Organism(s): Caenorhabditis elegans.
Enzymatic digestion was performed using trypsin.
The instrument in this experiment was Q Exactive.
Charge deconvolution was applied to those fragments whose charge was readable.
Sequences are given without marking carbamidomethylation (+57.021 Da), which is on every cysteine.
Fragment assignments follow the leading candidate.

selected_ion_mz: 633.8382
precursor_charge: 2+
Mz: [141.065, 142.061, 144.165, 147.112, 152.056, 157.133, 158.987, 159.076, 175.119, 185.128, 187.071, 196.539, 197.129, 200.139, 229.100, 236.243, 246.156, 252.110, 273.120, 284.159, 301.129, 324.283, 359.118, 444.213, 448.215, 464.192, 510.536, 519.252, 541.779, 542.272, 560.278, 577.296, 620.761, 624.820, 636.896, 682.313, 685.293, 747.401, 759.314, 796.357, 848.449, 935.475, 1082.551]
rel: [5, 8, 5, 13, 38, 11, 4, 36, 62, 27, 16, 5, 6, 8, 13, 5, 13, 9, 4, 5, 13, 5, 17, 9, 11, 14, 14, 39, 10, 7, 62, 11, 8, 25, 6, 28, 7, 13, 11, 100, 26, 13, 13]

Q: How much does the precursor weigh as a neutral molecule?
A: The expression (m/z − 1.00728) × 2 evaluates to 1265.662 Da.

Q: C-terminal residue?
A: Lysine, symbol K.

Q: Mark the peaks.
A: 147.11 [y1]; 747.40 [y6]; 848.45 [y7]; 935.48 [y8]; 1082.55 [y9]; 541.78 [y9²⁺]; 577.30 [y10²⁺]; 185.13 [b2]; 157.13 [a2]

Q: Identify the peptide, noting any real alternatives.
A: IAFSTLSERDK
Match probability: 0.99

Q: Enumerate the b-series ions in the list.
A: b2.

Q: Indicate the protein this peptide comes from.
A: Mediator of RNA polymerase II transcription subunit 13 (let-19, Q93442), residues 1462 to 1472.

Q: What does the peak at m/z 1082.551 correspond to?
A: The ion y9 accounts for m/z 1082.551: the last 9 residues (FSTLSERDK), charge 1+.

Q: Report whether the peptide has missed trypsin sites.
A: Yes; the enzyme missed 1, after R9.